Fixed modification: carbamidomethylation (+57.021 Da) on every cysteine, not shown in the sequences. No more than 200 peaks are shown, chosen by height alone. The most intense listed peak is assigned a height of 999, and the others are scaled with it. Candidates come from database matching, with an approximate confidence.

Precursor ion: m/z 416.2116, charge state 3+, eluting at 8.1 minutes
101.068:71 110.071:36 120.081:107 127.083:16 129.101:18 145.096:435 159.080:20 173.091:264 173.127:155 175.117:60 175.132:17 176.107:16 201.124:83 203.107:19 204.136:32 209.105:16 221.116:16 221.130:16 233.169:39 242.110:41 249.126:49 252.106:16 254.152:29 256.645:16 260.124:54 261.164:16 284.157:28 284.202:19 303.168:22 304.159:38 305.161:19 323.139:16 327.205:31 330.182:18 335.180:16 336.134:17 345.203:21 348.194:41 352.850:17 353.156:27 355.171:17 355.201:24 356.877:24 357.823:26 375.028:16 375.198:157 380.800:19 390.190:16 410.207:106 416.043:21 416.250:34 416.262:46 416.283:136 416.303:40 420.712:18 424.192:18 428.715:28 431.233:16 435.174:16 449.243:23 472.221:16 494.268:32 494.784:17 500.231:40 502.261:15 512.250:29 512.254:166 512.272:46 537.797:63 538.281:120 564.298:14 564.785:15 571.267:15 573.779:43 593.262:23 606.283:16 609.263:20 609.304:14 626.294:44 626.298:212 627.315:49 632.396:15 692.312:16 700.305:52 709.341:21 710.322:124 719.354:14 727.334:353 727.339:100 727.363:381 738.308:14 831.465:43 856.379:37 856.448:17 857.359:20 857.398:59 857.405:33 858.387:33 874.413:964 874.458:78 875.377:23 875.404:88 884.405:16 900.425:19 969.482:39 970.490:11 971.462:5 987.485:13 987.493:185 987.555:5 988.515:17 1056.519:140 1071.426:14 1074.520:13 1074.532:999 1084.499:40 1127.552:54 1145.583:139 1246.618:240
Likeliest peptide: TASLFTNHAER (secure, 99%)
Mods: none | Chemical formula: C53H83N17O18 | Precursor mass error: +2.2 ppm | Observed mass: 1245.613 Da
Annotated peaks: 110.071: imm. H; 120.081: imm. F; 145.096: a(2)+; 173.091: b(2)+; 173.127: internal SL-CO; 175.117: y(1)+; 201.124: internal SL; 242.110: b(3)-H2O+; 252.106: internal NH; 260.124: b(3)+; 304.159: y(2)+; 353.156: internal TNH; 355.171: y(6)-H2O++; 355.201: b(4)-H2O+; 375.198: y(3)+; 410.207: precursor-H2O+++; 424.192: internal TNHA; 502.261: b(5)-H2O+; 512.254: y(4)+; 609.263: y(5)-NH3+; 626.298: y(5)+; 709.341: y(6)-H2O+; 710.322: y(6)-NH3+; 727.339: y(6)+; 857.398: y(7)-NH3+; 874.413: y(7)+; 969.482: y(8)-H2O+; 970.490: y(8)-H2O+ M+1; 987.493: y(8)+; 1056.519: y(9)-H2O+; 1074.532: y(9)+; 1127.552: y(10)-H2O+; 1145.583: y(10)+; 1246.618: precursor+

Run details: The sample was obtained from Pseudomonas syringae. Conditions of this sample: material: culture supernatant (secretome); medium: hrp-inducing minimal medium (HIM). Digested with trypsin. Mass spectrometer used: TripleTOF 5600.